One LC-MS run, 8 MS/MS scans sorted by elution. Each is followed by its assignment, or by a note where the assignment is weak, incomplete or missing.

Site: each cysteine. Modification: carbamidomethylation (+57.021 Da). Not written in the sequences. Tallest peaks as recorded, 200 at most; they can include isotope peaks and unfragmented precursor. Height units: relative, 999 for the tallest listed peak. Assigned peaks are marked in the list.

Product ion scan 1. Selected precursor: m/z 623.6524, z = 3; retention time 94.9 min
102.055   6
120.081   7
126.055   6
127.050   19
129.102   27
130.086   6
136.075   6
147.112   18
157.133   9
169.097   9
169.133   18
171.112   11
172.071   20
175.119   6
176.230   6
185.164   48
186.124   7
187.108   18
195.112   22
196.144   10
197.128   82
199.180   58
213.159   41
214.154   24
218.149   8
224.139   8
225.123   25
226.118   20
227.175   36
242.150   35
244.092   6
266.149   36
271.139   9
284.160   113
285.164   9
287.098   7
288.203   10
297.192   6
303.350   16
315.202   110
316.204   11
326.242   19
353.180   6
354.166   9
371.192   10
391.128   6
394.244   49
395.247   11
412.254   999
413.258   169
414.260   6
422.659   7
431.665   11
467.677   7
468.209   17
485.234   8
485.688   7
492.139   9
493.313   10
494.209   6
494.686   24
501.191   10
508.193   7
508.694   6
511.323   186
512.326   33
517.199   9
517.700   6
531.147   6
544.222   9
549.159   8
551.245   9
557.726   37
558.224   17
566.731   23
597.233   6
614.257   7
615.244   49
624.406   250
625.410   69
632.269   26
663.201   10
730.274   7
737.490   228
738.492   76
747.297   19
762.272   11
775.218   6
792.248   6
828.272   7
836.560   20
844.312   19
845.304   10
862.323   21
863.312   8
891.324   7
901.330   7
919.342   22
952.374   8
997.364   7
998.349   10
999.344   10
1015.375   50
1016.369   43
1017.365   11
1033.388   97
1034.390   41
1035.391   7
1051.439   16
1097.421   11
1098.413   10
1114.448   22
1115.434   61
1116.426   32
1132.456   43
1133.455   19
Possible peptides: not identified
Neutral mass: 1867.935 Da

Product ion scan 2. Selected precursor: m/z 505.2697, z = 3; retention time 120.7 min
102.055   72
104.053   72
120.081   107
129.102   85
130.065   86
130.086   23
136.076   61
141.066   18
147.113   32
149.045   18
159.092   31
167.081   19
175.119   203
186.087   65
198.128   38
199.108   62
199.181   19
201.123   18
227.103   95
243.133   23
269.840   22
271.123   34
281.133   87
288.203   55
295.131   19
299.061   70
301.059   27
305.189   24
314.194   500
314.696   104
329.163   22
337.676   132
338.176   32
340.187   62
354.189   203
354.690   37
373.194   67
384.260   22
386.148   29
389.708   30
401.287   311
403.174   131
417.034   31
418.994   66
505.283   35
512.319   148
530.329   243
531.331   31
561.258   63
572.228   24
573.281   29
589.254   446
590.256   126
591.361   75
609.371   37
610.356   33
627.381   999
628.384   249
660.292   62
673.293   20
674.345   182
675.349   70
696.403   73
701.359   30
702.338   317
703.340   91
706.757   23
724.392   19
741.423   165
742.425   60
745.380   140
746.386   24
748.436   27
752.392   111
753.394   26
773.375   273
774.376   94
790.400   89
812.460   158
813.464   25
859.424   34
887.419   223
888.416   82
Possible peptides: unassigned
Neutral mass: 1512.787 Da

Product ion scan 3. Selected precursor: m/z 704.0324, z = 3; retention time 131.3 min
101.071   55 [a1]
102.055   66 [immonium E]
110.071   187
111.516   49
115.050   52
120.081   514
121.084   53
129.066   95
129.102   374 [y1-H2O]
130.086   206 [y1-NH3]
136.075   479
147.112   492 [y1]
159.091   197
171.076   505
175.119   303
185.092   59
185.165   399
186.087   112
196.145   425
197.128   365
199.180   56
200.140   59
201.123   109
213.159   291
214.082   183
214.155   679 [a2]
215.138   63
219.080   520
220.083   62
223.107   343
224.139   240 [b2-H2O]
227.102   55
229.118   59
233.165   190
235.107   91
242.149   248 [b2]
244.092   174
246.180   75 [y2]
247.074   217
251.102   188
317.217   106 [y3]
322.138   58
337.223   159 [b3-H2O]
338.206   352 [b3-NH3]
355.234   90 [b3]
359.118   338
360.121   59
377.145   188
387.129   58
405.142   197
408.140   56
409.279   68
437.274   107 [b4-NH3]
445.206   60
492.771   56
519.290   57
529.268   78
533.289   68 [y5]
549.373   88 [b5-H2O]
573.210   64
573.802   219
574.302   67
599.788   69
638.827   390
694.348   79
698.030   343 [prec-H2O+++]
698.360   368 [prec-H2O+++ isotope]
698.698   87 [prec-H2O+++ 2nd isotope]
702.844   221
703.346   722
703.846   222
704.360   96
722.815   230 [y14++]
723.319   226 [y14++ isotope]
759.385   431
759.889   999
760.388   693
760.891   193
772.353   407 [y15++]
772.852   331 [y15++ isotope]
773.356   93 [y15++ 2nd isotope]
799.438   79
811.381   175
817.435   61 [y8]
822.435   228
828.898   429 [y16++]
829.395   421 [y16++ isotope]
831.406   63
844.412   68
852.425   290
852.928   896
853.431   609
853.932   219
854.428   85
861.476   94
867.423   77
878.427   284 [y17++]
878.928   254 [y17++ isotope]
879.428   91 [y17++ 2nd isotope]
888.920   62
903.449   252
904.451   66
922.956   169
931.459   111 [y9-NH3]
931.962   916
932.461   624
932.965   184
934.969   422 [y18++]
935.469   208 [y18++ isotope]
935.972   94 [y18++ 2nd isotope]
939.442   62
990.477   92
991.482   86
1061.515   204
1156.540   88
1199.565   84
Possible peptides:
1) QIIVIVSASNDMGNISEAVK with a sodium ion in place of a proton (+21.982 Da); the site is not settled - 0.90
Neutral mass: 2109.075 Da

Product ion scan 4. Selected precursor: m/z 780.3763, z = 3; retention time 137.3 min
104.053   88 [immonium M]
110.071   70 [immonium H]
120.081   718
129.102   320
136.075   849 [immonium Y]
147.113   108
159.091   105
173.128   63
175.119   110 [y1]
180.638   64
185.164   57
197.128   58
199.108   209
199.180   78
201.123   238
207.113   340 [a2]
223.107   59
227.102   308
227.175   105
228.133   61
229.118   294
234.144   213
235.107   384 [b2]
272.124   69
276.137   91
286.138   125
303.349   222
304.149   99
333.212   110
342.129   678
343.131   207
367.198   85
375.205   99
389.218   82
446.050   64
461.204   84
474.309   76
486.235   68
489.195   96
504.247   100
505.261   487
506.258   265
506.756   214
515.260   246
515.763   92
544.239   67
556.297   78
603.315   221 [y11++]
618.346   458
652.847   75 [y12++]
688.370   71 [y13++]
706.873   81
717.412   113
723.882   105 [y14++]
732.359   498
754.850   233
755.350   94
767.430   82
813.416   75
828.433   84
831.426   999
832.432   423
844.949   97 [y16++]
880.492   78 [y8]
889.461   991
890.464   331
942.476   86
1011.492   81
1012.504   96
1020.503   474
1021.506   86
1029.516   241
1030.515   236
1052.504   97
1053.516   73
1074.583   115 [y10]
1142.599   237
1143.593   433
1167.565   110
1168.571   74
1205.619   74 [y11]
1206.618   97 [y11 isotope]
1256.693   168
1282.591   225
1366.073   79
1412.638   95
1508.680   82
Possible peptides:
1) YAAN(deam)DDELAAVMGHEIAHALAR - 0.70
2) YAANDDELAAVMGHEIAHALAR with an M+1 precursor - 0.15
Either deamidation, or the instrument picked a heavier isotope.
Neutral mass: 2338.107 Da

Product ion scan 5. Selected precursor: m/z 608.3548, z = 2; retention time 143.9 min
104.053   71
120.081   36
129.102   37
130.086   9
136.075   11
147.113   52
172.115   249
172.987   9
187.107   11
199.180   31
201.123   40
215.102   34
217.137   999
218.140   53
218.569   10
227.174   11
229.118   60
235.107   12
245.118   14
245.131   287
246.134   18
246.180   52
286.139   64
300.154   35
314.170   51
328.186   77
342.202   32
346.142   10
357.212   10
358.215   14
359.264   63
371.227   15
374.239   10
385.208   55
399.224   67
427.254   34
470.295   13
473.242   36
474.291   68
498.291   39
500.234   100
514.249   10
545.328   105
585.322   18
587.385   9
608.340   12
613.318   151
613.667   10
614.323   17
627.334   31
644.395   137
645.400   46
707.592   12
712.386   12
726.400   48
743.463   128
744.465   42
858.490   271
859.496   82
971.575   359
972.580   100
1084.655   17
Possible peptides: no peptide assigned
Neutral mass: 1214.695 Da

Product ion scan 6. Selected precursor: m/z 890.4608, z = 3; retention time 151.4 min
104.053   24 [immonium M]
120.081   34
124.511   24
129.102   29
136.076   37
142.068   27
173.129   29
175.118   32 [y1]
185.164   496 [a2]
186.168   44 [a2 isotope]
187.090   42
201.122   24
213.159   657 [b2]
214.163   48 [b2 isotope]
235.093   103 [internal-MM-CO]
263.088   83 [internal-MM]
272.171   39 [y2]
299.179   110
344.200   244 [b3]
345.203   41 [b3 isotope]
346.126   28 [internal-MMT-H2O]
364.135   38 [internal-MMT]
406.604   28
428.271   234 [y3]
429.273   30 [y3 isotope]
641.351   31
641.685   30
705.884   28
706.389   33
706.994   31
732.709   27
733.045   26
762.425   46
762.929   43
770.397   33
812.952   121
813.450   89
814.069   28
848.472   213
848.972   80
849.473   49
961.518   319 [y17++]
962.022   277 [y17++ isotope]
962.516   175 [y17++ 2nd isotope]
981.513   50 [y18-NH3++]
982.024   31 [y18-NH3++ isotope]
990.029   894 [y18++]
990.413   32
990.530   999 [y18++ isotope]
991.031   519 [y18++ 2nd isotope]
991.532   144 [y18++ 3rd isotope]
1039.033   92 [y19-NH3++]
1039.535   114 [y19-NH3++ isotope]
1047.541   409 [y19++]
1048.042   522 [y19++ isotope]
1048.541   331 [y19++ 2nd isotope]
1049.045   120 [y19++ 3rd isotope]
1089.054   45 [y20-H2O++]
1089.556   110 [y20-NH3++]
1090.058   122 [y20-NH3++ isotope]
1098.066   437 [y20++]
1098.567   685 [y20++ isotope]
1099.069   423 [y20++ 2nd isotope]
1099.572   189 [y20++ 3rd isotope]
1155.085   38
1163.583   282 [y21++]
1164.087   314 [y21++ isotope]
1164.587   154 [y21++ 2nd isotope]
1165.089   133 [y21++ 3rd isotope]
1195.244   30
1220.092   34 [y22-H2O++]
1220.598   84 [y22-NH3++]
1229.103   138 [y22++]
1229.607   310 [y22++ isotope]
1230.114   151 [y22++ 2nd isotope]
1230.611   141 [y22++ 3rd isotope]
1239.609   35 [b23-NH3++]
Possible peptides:
1) VIMMTN(deam)GPDATIGEILEVNLERPR - 0.90
Explained intensity: 89%
Neutral mass: 2668.361 Da
Order not fixed by the main ion series: V1-I2, P8-E21

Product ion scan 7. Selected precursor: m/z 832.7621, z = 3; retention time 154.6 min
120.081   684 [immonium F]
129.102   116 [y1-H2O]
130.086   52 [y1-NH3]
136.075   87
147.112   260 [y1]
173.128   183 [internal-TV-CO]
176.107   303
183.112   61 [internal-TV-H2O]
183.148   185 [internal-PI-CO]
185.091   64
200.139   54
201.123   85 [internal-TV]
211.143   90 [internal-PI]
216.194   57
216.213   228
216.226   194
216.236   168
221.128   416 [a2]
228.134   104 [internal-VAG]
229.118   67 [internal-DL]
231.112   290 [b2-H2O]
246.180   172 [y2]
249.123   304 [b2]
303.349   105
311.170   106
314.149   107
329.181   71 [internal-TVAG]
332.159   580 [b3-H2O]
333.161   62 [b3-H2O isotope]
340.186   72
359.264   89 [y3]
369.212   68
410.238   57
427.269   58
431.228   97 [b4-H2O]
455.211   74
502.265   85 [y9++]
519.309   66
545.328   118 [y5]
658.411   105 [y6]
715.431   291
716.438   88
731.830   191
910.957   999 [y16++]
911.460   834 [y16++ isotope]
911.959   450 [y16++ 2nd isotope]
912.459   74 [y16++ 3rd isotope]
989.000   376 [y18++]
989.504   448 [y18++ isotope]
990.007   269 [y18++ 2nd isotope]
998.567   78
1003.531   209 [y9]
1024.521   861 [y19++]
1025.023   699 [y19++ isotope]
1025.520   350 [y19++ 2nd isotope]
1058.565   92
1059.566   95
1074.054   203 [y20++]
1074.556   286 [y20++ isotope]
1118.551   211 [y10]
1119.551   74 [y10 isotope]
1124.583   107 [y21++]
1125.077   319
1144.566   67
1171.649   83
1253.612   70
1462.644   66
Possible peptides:
1) FTTVAGVPIEDLLDSEEIGEIVK, carrying a sodium ion in place of a proton (+21.982 Da) at an undetermined site - 0.90
Neutral mass: 2495.264 Da

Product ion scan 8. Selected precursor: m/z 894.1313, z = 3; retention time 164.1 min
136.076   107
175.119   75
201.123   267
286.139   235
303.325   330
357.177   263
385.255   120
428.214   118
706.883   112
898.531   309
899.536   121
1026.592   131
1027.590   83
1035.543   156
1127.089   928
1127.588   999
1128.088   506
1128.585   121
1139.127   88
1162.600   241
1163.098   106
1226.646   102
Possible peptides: unassigned
Neutral mass: 2679.372 Da

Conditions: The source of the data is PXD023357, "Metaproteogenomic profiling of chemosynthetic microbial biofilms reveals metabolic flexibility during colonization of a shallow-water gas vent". Sample conditions: organism: microbial mat metagenome (Epsilon- and Gammaproteobacteria); material: filamentous microbial biofilm; setting: shallow-water marine gas vent, about 3 m depth; extract: total protein, Laemmli buffer and urea, in-gel trypsin digest; method: label-free nanoLC-MS/MS, C18, Q Exactive HF, data-dependent acquisition. Protein cleavage by trypsin.